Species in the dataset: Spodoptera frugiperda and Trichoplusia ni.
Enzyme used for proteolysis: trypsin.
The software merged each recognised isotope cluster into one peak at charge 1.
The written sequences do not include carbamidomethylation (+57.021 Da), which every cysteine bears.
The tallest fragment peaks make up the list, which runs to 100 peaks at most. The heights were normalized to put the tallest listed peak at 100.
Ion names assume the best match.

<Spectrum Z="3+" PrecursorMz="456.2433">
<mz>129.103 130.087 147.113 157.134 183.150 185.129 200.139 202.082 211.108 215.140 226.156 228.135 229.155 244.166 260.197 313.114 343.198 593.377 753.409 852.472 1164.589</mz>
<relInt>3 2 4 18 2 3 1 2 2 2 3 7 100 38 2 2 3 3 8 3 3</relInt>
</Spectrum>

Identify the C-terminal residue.
Residue: lysine (K).

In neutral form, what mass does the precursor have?
1365.708 Da, found by subtracting 1.00728 from the m/z and multiplying the difference by 3.

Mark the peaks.
y1-H2O 129.103; y1-NH3 130.087; y1 147.113; a2 157.134; b2 185.129; y2 260.197; y5 593.377; y6 753.409; y7 852.472; y10-H2O 1164.589

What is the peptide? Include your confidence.
AIESNVCHPVLK - very high